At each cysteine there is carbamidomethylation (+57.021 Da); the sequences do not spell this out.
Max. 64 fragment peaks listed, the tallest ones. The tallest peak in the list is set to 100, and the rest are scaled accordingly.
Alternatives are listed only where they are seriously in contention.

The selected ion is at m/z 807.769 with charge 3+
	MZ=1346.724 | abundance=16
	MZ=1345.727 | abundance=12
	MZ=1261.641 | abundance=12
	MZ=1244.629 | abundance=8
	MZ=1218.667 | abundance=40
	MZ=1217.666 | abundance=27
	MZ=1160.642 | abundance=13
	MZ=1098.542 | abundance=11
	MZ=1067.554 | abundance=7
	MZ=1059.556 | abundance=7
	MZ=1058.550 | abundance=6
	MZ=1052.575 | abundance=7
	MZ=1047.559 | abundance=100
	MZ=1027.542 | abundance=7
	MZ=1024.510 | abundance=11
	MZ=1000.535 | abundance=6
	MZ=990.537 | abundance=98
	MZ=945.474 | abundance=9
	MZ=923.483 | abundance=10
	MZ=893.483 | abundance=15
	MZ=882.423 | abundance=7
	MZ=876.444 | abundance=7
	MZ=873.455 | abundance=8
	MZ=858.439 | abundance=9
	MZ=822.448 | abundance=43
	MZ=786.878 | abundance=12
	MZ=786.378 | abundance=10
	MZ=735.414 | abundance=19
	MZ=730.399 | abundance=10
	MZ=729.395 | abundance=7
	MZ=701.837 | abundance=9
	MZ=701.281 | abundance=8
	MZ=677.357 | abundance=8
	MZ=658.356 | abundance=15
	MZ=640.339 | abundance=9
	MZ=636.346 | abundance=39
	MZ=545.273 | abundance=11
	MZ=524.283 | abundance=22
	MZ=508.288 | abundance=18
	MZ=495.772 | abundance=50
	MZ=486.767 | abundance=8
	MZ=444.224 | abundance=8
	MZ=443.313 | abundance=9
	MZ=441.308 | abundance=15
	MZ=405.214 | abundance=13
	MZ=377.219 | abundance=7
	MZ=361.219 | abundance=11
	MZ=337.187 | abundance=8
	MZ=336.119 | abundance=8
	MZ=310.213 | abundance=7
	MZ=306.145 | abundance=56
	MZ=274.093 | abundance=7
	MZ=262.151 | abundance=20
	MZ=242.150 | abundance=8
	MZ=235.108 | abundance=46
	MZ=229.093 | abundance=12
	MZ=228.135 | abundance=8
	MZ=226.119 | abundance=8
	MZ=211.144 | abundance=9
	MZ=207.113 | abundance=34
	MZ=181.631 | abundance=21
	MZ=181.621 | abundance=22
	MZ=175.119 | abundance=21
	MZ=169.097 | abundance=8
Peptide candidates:
* SFAVGTLAESIQGLGPASVQFVSR (confidence 99%)
Modifications: none
Calculated mass: 2420.2700 Da
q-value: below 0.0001
Observed mass: 2420.285 Da
Order not shown by the fragments: S1-F2, G5-L7, A8-E9, S10-I11
Peak annotations: int(PA) = 169.097, y1 = 175.119, a2 = 207.113, int(GPA) = 226.119, int(VQ) = 228.135, b2 = 235.108, int(IQ) = 242.150, y2 = 262.151, b3 = 306.145, y3 = 361.219, a4 = 377.219, b4 = 405.214, b5-H2O = 444.224, y9-H2O^2 = 486.767, y9^2 = 495.772, y4 = 508.288, y10^2 = 524.283, b6-H2O = 545.273, y5 = 636.346, b7-H2O = 658.356, b8-H2O = 729.395, y6 = 735.414, y7 = 822.448, b9-H2O = 858.439, y17^2 = 873.455, b9 = 876.444, y8 = 893.483, b10-H2O = 945.474, y9 = 990.537, y20-NH3^2 = 1000.535, y10 = 1047.559, b11-H2O = 1058.550, b11-H2O 13C = 1059.556, y11 = 1160.642, y12 = 1217.666, y12 13C = 1218.667, b13 = 1261.641, y13 = 1345.727, y13 13C = 1346.724

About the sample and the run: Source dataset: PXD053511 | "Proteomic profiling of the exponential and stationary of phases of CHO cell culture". Biological source: Cricetulus griseus. A non-antibody-producing CHO-K1GS cell line was grown in shake flasks to compare the proteome of exponential and stationary growth phases. Cells were harvested at 96 h (exponential, n = 4 flasks) and at 168 h (stationary, n = 4 flasks) after seeding. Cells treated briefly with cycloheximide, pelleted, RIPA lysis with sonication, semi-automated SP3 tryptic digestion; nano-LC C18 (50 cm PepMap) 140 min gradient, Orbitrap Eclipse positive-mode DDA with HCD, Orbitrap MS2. Recorded for this sample: strain: CHO-K1GS (non-antibody producing); material: cell pellet; medium: CD FortiCHO with 4 mM L-glutamine; treatment: cycloheximide before harvest; dose: 100 µg/ml for 5 min; time: 96 h (exponential phase). Protease: trypsin. Spectra from Orbitrap Eclipse, fragmentation method HCD.